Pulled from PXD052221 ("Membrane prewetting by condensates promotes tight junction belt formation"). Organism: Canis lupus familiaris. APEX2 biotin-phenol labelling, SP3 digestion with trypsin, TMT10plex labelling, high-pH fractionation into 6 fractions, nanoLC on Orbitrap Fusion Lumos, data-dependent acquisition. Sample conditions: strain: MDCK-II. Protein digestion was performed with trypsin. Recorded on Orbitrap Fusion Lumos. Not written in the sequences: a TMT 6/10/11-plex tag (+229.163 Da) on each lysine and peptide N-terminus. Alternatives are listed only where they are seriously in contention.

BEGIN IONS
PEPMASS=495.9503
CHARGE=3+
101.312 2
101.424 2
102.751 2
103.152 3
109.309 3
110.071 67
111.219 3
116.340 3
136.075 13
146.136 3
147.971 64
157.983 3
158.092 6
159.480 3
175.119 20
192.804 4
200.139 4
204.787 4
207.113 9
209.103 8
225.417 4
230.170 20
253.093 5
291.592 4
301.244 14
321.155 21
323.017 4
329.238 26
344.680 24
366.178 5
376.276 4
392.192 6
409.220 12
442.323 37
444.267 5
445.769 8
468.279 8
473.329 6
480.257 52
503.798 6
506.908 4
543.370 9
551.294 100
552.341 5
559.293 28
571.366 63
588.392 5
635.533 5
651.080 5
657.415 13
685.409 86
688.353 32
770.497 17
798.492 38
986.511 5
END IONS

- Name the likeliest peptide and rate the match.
  VLENLHAAAYR - high, 99%

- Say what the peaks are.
  551.294 [y5]; 685.409 [b4]; 110.071 [imm. H]; 571.366 [b3]; 480.257 [y4]; 798.492 [b5]; 442.323 [b2]; 688.353 [y6]; 329.238 [b1]; 344.680 [y6++]; 321.155 [y2-NH3]; 230.170 [whole tag]; 175.119 [y1]; 770.497 [a5]; 301.244 [a1]; 136.075 [imm. Y]; 657.415 [a4]; 409.220 [y3]; 543.370 [a3]; 209.103 [internal HA]; 468.279 [b6++]; 503.798 [b7++]; 158.092 [y1-NH3]; 392.192 [y3-NH3]

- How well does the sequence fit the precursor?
  The calculated value is m/z 495.9507, and the resulting error is -0.8 ppm.

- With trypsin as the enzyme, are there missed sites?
  None were missed.

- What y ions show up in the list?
  y1, y3, y4, y5 and y6.

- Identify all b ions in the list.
  b1, b2, b3, b4, b5, b6 and b7.